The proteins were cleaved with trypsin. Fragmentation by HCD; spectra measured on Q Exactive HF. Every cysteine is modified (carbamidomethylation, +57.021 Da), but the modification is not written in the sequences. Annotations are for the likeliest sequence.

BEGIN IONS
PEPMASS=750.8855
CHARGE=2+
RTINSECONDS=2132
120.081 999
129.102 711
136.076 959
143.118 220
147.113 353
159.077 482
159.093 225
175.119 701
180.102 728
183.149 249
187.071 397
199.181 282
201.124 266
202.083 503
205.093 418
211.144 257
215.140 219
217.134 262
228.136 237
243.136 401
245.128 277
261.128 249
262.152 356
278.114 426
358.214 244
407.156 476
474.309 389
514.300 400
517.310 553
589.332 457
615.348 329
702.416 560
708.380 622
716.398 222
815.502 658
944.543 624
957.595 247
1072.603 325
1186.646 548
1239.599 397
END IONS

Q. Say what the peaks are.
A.
175.12  y1 +R
262.15  y2 +S
474.31  y4 +LV
589.33  y5 +D
702.42  y6 +L
815.50  y7 +L
944.54  y8 +E
1072.60  y9 +Q
1186.65  y10 +N
187.07  b2 +DA
245.13  y2-NH3
159.08  a2

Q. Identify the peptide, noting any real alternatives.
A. DAQNQELLDLVSR - confident, 99%

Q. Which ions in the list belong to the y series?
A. y1, y2, y4, y5, y6, y7, y8, y9 and y10.